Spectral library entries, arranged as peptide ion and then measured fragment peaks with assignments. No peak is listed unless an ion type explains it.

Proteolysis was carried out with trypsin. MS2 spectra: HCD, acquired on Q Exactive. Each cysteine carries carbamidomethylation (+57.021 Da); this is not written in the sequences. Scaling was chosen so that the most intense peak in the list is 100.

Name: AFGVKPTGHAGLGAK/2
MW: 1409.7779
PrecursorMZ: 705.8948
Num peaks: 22
120.081 29 imm(F)
129.102 79 y1-H2O+
130.085 10 y1-NH3+
147.112 20 y1+
191.117 12 a2+
201.122 10 y2-NH3+
218.149 16 y2+
219.111 14 b2+
228.169 11 VK internal
275.169 13 y3+
276.133 46 b3+
347.206 38 a4+
375.200 14 b4+
445.273 8 y5+
512.271 8 b11++
518.794 25 y11++
596.844 18 y13++
632.838 12 b14++
696.881 11 precursor-H2O++
890.467 10 y10-H2O+
908.493 100 y10+
1036.586 17 y11+
Assignment confidence: confident